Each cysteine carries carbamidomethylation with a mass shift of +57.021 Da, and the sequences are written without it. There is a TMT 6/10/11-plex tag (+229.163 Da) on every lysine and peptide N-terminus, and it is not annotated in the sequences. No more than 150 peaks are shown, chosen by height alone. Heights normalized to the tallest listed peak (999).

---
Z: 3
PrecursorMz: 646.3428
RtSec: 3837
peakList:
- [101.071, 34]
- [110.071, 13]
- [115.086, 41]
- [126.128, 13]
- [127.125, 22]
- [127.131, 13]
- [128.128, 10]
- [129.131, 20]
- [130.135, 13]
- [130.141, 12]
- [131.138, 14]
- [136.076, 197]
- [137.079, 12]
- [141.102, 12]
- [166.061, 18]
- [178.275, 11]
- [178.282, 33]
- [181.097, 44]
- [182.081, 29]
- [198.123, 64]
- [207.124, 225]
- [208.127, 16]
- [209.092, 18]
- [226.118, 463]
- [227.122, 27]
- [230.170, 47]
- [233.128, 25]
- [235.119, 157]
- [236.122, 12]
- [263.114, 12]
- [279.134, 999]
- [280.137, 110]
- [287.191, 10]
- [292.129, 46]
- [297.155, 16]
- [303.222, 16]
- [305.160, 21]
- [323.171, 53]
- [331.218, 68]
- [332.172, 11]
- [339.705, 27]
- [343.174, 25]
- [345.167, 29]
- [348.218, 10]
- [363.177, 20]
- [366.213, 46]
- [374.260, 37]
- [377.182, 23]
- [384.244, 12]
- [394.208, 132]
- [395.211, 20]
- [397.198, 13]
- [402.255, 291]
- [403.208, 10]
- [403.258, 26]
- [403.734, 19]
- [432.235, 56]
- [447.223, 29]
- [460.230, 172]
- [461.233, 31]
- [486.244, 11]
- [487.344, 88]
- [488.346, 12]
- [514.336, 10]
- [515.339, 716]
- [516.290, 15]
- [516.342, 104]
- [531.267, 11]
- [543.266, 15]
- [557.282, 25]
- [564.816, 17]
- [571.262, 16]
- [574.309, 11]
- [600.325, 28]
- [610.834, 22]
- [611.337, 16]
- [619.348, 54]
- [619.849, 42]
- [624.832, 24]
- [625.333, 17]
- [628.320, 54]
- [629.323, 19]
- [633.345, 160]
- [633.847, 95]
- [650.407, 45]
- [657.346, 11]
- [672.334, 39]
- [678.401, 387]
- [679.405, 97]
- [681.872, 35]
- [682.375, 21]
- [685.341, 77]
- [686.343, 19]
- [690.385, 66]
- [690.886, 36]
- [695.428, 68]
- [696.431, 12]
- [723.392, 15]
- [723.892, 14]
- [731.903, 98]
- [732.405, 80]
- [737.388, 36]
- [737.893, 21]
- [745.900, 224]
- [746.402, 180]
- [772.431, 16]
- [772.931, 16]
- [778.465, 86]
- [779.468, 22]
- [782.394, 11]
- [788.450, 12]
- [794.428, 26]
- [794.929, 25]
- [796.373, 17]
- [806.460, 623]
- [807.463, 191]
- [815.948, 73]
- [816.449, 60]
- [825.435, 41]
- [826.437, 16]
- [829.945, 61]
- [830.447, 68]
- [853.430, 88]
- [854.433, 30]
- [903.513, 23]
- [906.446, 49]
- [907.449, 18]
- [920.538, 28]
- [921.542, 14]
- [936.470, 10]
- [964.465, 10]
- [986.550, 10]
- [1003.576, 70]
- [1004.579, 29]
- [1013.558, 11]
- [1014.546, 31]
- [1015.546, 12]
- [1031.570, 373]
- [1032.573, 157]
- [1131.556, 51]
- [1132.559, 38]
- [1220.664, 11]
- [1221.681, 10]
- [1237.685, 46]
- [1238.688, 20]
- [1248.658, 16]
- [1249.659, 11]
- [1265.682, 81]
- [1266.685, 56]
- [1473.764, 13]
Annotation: 182.08 y1 +Y | 279.13 y2 +P | 447.22 y4 +PA | 672.33 y6 +PQ | 906.45 y8 +PH | 1131.56 y10 +PQ | 331.22 b1 +T | 402.26 b2 +A | 515.34 b3 +I | 678.40 b4 +Y | 806.46 b5 +Q | 903.51 b6 +P | 1031.57 b7 +Q | 1265.68 b9 +PH | 633.35 b9++ | 681.87 b10++ +P | 745.90 b11++ +Q | 794.43 b12++ +P | 829.95 b13++ +A | 384.24 b2-H2O | 788.45 b5-H2O | 1013.56 b7-H2O | 1014.55 b7-NH3 | 1248.66 b9-NH3 | 624.83 b9-NH3++ | 1473.76 b11-NH3 | 737.39 b11-NH3++ | 303.22 a1 | 374.26 a2 | 487.34 a3 | 650.41 a4 | 778.47 a5 | 1003.58 a7 | 1237.69 a9 | 198.12 int QP-CO | 207.12 int PH-CO | 226.12 int QP | 235.12 int PH | 292.13 int YQ | 297.16 int QPA | 323.17 int PQP | 332.17 int PHP | 363.18 int QPH | 394.21 int PQPA | 460.23 int PQPH | 557.28 int PQPHP | 628.32 int PHPQPA | 685.34 int PQPHPQ | 101.07 Imm-Q | 110.07 Imm-H | 136.08 Imm-Y | 230.17 tag ion | 126.13 reporter ion | 127.13 reporter ion | 127.13 reporter ion | 128.13 reporter ion | 129.13 reporter ion | 130.14 reporter ion | 130.14 reporter ion | 131.14 reporter ion | 137.08 Imm-Y isotope | 208.13 int PH-CO isotope | 227.12 int QP isotope | 236.12 int PH isotope | 280.14 y2 isotope | 395.21 int PQPA isotope | 403.26 b2 isotope | 461.23 int PQPH isotope | 488.35 a3 isotope | 516.34 b3 isotope | 625.33 b9-NH3++ isotope | 629.32 int PHPQPA isotope | 633.85 b9++ isotope | 679.41 b4 isotope | 682.38 b10++ isotope | 686.34 int PQPHPQ isotope | 737.89 b11-NH3++ isotope | 746.40 b11++ isotope | 779.47 a5 isotope | 794.93 b12++ isotope | 807.46 b5 isotope | 830.45 b13++ isotope | 907.45 y8 isotope | 1004.58 a7 isotope | 1015.55 b7-NH3 isotope | 1032.57 b7 isotope | 1132.56 y10 isotope | 1238.69 a9 isotope | 1249.66 b9-NH3 isotope | 1266.69 b9 isotope
Rank 1: TAIYQPQPHPQPAPY [confident, 99%]
PTMs: only the fixed ones; Calculated monoisotopic mass: 1936.0046 Da; Precursor mass error: +1.0 ppm; Matched intensity: 83%; Bond coverage: 13 of 14; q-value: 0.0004; Measured neutral mass: 1936.007 Da; Specificity: one end was not made by the enzyme; Residues whose order the peaks leave open: P8-H9

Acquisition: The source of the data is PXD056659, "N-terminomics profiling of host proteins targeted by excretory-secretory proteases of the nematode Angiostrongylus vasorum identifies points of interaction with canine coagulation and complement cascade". Species listed for the study: Canis lupus familiaris and Angiostrongylus vasorum. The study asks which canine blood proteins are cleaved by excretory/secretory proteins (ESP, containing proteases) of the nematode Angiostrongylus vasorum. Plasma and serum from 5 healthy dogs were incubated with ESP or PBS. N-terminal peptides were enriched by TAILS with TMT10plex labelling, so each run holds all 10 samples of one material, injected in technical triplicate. Sample conditions: material: serum; health: healthy; tmt channels: Angiostrongylus vasorum ESP-treated and PBS control, 5 dogs each; extract: post-polymer N-terminal peptides (TAILS). Proteolytic enzyme: trypsin. Instrument and fragmentation method: Orbitrap Fusion Lumos, HCD.